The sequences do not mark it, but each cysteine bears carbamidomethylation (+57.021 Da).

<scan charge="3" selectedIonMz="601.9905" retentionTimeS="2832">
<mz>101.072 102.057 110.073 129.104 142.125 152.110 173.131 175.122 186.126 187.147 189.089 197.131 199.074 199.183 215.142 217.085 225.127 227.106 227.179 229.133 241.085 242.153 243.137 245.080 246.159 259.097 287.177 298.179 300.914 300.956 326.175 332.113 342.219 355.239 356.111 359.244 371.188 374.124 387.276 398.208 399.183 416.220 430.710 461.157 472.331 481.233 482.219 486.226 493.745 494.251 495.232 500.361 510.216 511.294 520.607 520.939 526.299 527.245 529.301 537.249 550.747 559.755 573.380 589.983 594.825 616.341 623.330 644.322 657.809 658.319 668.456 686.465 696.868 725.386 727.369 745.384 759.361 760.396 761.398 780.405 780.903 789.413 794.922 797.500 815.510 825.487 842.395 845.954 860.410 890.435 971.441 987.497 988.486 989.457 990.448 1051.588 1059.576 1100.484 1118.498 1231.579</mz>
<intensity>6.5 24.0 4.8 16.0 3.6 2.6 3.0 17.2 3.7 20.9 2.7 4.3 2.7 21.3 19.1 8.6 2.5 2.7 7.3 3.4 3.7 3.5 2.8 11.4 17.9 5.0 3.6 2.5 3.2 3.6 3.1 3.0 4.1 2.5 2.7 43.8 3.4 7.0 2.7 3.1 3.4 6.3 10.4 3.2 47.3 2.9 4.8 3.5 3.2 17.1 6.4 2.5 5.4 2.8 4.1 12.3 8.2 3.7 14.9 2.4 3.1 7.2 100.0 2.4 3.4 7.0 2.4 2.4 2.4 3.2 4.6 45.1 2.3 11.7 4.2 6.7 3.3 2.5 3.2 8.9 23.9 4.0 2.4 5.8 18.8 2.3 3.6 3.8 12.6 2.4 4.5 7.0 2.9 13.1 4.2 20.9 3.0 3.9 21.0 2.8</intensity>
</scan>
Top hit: TGKELSEDEELTILAR
Confidence in the match: 99%
Competing matches: -
Modified residues: none | Molecular formula: C76H130N20O30 | Theoretical neutral mass: 1802.9262 Da | Mass error: +13.0 ppm | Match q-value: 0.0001
Ion assignments:
m/z 102.057: E immonium
m/z 175.122: y1
m/z 186.126: GK internal
m/z 187.147: LT-CO internal
m/z 189.089: SE-CO internal
m/z 197.131: LT-H2O internal
m/z 199.074: SE-H2O internal
m/z 199.183: IL-CO internal
m/z 215.142: LT internal
m/z 217.085: SE internal
m/z 225.127: EL-H2O internal
m/z 227.179: IL internal
m/z 229.133: y2-NH3
m/z 241.085: EE-H2O internal
m/z 243.137: EL internal
m/z 245.080: ED internal
m/z 246.159: y2
m/z 259.097: EE internal
m/z 287.177: b3
m/z 332.113: SED internal
m/z 342.219: y3-NH3
m/z 356.111: EDE-H2O internal
m/z 359.244: y3
m/z 374.124: EDE internal
m/z 398.208: b4-H2O
m/z 416.220: b4
m/z 430.710: b8++
m/z 461.157: SEDE internal
m/z 472.331: y4
m/z 486.226: b9-H2O++
m/z 495.232: b9++
m/z 511.294: b5-H2O
m/z 529.301: b5
m/z 550.747: b10-H2O++
m/z 559.755: b10++
m/z 573.380: y5
m/z 594.825: y10++
m/z 616.341: b6
m/z 657.809: b12-H2O++
m/z 668.456: y6-H2O
m/z 686.465: y6
m/z 727.369: b7-H2O
m/z 745.384: b7
m/z 797.500: y7-H2O
m/z 815.510: y7
m/z 842.395: b8-H2O
m/z 860.410: b8
m/z 971.441: b9-H2O
m/z 989.457: b9
m/z 1059.576: y9
m/z 1100.484: b10-H2O
m/z 1118.498: b10
m/z 1231.579: b11

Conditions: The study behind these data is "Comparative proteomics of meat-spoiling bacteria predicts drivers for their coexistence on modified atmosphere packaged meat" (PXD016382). Conditions of this sample: material: bacterial cells; medium: meat simulation medium; time: exponential growth phase. The protease here was trypsin. Which instrument and fragmentation? Q Exactive HF-X and HCD.